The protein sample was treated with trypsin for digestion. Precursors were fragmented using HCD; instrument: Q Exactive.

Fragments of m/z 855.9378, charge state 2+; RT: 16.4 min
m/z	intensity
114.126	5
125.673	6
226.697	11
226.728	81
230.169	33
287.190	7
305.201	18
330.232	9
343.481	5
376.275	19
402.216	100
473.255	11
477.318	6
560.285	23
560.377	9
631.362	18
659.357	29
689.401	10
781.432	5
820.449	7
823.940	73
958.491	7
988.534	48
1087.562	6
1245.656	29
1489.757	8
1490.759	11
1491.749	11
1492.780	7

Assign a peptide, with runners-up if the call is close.
(tmt)-GN(deam)ASVPAMEM(ox)TK(tmt) (prob. 0.95) / (tmt)-GN(deam)ASVPAM(ox)EMTK(tmt) (prob. 0.05)
The doubt is over which residue is modified.

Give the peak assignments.
230.169 = whole tag, 287.190 = b1, 376.275 = y1, 402.216 = b2, 473.255 = b3, 477.318 = y2, 560.285 = b4, 631.362 = a5, 659.357 = b5, 689.401 = y4-64, 820.449 = y5-64, 823.940 = precursor-64^2, 958.491 = b8, 988.534 = y7-64, 1245.656 = y10-64

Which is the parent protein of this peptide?
5-methyltetrahydropteroyltriglutamate--homocysteine methyltransferase 1 (MS1, O50008), residues 100 to 111; the same sequence is also encoded elsewhere (other genes: 7).

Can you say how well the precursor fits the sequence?
The theoretical value, m/z 855.9440, yields a relative error of -7.2 ppm.

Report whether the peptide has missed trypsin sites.
Count: 0.